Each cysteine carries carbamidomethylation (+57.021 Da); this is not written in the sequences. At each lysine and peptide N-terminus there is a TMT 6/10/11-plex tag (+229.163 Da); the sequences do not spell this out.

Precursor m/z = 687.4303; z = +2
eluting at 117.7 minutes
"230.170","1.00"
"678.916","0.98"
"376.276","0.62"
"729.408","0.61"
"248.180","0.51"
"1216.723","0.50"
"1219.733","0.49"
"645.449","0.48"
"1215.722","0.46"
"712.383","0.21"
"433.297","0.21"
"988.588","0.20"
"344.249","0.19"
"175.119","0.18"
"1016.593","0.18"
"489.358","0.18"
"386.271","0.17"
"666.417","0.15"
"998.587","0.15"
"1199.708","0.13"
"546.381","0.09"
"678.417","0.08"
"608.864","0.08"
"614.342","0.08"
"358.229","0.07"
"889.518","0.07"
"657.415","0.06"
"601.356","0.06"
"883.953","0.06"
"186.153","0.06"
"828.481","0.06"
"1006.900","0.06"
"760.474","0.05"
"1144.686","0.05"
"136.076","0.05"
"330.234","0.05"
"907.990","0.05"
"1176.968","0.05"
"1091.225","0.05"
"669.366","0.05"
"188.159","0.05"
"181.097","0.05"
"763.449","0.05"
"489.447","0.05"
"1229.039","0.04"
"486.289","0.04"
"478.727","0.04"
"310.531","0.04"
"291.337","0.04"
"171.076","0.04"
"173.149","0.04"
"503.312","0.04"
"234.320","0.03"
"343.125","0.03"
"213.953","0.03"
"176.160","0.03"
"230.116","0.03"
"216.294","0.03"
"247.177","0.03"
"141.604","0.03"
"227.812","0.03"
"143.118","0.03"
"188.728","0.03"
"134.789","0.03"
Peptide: RVEDVLGK (prob. 99%)
Modified residues: only the fixed ones | Calculated monoisotopic mass: 1372.8444 Da | Precursor error: +1.2 ppm | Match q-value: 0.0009 | Organism: Homo sapiens | Neutral mass: 1372.846 Da
Matched peaks:
"230.170","1.00" tag ion
"678.916","0.98" precursor-NH3(2+)
"376.276","0.62" y1
"729.408","0.61" b4
"248.180","0.51" none
"1216.723","0.50" none
"1219.733","0.49" none
"645.449","0.48" y4
"1215.722","0.46" none
"712.383","0.21" b4-NH3
"433.297","0.21" y2
"988.588","0.20" y7
"344.249","0.19" none
"175.119","0.18" none
"1016.593","0.18" none
"489.358","0.18" none
"386.271","0.17" b1
"666.417","0.15" none
"998.587","0.15" b7
"1199.708","0.13" none
"546.381","0.09" y3
"678.417","0.08" precursor-H2O(2+)
"608.864","0.08" none
"614.342","0.08" none
"358.229","0.07" none
"889.518","0.07" y6
"657.415","0.06" none
"601.356","0.06" none
"883.953","0.06" none
"186.153","0.06" none
"828.481","0.06" b5
"1006.900","0.06" none
"760.474","0.05" y5
"1144.686","0.05" none
"136.076","0.05" none
"330.234","0.05" none
"907.990","0.05" none
"1176.968","0.05" none
"1091.225","0.05" none
"669.366","0.05" none
"188.159","0.05" none
"181.097","0.05" none
"763.449","0.05" none
"489.447","0.05" none
"1229.039","0.04" none
"486.289","0.04" none
"478.727","0.04" none
"310.531","0.04" none
"291.337","0.04" none
"171.076","0.04" none
"173.149","0.04" none
"503.312","0.04" none
"234.320","0.03" none
"343.125","0.03" none
"213.953","0.03" none
"176.160","0.03" none
"230.116","0.03" none
"216.294","0.03" none
"247.177","0.03" none
"141.604","0.03" none
"227.812","0.03" none
"143.118","0.03" none
"188.728","0.03" none
"134.789","0.03" none

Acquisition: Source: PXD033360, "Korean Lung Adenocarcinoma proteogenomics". The sample originates from Homo sapiens. Digestion: trypsin. MS instrument: Q Exactive | fragmentation: HCD.